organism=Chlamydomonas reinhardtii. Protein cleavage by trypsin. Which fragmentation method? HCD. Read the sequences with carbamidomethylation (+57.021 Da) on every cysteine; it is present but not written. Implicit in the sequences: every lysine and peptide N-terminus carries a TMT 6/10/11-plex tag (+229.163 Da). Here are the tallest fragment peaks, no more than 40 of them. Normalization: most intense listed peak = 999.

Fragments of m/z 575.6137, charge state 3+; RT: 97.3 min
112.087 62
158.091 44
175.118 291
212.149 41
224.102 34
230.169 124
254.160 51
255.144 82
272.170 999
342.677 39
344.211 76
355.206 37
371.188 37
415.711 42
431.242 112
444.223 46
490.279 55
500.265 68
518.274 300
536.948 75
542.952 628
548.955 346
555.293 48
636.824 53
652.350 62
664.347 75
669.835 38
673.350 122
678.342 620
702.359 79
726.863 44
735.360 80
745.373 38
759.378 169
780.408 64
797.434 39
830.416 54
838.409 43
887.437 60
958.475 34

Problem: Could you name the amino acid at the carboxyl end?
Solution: That is arginine (R).

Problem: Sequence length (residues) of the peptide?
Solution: Number of residues: 15.

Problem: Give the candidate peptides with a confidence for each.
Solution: NSSPSGAGASART(+79.97)PR
Match probability: 0.98
Close rivals: none in contention

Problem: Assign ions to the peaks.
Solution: y1 +R 175.118; y2 +P 272.170; b1 +N 344.211; b2 +S 431.242; b3 +S 518.274; b5 +PS 702.359; b6 +G 759.378; b7 +A 830.416; b8 +G 887.437; b9 +A 958.475; b12 2+ +SAR 636.824; y1-NH3 158.091; y2-H2O 254.160; y2-NH3 255.144; y3-H3PO4 355.206; y8-H3PO4 797.434; y12-H3PO4 2+ 555.293; b3-H2O 500.265; b13-H3PO4 2+ 678.342; b14-H3PO4 2+ 726.863; a3 490.279; precursor-H3PO4 3+ 542.952; imm R-NH3 112.087; whole tag 230.169